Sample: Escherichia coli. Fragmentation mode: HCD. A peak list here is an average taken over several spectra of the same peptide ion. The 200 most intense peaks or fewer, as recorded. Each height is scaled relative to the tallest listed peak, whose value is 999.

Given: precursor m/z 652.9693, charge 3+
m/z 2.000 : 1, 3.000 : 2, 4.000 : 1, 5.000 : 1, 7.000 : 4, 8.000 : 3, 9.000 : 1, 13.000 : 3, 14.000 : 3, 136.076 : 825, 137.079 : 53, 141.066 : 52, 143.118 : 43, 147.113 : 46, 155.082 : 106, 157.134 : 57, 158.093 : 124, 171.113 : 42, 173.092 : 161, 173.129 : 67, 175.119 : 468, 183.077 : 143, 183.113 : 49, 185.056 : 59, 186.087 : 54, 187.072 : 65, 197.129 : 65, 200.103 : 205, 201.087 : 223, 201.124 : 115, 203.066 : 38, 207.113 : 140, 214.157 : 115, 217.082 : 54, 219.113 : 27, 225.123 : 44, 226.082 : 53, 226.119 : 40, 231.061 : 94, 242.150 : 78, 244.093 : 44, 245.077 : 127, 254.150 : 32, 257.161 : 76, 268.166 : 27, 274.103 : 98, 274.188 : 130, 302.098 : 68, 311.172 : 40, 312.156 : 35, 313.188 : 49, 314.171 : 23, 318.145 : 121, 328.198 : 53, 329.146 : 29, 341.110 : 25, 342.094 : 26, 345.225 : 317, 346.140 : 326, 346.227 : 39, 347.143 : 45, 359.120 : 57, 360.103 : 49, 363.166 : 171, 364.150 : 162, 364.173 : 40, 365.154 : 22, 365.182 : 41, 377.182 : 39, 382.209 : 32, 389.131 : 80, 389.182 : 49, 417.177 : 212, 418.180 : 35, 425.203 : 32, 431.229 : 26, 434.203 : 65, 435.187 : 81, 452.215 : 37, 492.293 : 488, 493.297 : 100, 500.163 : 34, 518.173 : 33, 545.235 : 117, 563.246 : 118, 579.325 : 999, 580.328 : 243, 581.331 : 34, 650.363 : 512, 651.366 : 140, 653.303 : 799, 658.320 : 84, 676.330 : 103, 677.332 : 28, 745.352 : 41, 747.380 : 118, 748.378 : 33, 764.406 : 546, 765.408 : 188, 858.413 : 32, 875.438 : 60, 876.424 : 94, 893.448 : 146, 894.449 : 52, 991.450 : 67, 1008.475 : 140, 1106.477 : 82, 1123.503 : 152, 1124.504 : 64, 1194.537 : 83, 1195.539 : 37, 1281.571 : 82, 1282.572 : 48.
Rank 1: EAYAQLSADDENASFAVR - 0.99
Chemical formula: C83H125N23O32; Explained intensity: 84%; Source protein: Phosphoenolpyruvate synthase (ppsA, P23538); Location: 110-127
Annotation: 136.076 = Imm-Y, 137.079 = Imm-Y isotope, 143.118 = int AV-CO, 158.093 = y(1)-NH3, 171.113 = int AV, 173.092 = a(2), 173.129 = int LS-CO, 175.119 = y(1), 183.077 = b(2)-H2O, 183.113 = int LS-H2O, 186.087 = int NA, 187.072 = int AD, 200.103 = int AQ, 201.087 = b(2), 201.124 = int LS, 203.066 = int DD-CO, 214.157 = int QL-CO, 217.082 = int DE-CO, 219.113 = int FA, 226.082 = int EN-H2O, 231.061 = int DD, 242.150 = int QL, 244.093 = int EN, 245.077 = int DE, 257.161 = y(2)-NH3, 274.103 = int SAD, 274.188 = y(2), 302.098 = int ADD, 313.188 = int AQL, 328.198 = y(3)-NH3, 341.110 = int DEN-H2O, 342.094 = int DDE-H2O, 345.225 = y(3), 346.140 = b(3)-H2O, 346.227 = y(3) isotope, 347.143 = b(3)-H2O isotope, 359.120 = int DEN, 360.103 = int DDE, 363.166 = int YAQ, 364.150 = b(3), 364.173 = int YAQ isotope, 365.154 = b(3) isotope, 377.182 = int ASFA, 389.131 = int SADD, 417.177 = b(4)-H2O, 418.180 = b(4)-H2O isotope, 434.203 = int AYAQ, 435.187 = b(4), 492.293 = y(4), 493.297 = y(4) isotope, 545.235 = b(5)-H2O, 563.246 = b(5), 579.325 = y(5), 580.328 = y(5) isotope, 581.331 = y(5) 2nd isotope, 650.363 = y(6), 651.366 = y(6) isotope, 658.320 = b(6)-H2O, 676.330 = b(6), 677.332 = b(6) isotope, 745.352 = b(7)-H2O, 747.380 = y(7)-NH3, 748.378 = y(7)-NH3 isotope, 764.406 = y(7), 765.408 = y(7) isotope, 875.438 = y(8)-H2O, 876.424 = y(8)-NH3, 893.448 = y(8), 894.449 = y(8) isotope, 991.450 = y(9)-NH3, 1008.475 = y(9), 1106.477 = y(10)-NH3, 1123.503 = y(10), 1124.504 = y(10) isotope, 1194.537 = y(11), 1195.539 = y(11) isotope, 1281.571 = y(12), 1282.572 = y(12) isotope